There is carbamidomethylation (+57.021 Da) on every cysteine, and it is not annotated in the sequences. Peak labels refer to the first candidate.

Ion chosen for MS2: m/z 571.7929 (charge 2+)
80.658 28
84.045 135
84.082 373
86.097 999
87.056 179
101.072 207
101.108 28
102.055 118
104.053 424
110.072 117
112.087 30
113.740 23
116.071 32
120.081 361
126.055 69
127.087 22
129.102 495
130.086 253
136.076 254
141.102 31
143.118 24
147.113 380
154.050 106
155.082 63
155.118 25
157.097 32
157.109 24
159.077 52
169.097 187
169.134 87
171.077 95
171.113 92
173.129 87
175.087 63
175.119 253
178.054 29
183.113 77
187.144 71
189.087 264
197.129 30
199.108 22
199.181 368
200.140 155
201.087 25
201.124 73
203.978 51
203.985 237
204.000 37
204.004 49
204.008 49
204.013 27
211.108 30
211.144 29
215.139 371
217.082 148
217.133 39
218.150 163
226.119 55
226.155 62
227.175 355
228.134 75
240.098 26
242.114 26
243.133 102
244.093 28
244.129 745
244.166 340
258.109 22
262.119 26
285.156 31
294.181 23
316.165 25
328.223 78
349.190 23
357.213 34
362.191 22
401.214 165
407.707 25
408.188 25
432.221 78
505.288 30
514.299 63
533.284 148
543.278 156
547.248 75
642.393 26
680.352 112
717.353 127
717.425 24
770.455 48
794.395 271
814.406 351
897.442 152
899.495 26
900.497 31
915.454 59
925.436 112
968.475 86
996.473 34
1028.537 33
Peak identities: 147.113 y1 | 218.150 y2 | 349.190 y3 | 533.284 b4 | 680.352 b5 | 794.395 b6 | 925.436 b7 | 996.473 b8 | 129.102 y1-H2O | 130.086 y1-NH3 | 200.140 y2-H2O | 201.124 y2-NH3 | 505.288 a4 | 897.442 a7 | 968.475 a8 | 84.082 immonium K-NH3 | 87.056 immonium N | 101.108 immonium K | 104.053 immonium M | 112.087 immonium R-NH3 | 120.081 immonium F | 136.076 immonium Y
Suggested sequence: RYNVFNMAK
Reliability: very strong
Formula: C51H79N15O13S | Theoretical neutral mass: 1141.5702 Da | Precursor error: +0.9 ppm | Matched intensity: 33% | Cleavages seen: 5 of 8

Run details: The protease here was trypsin. Spectrometer: Q Exactive.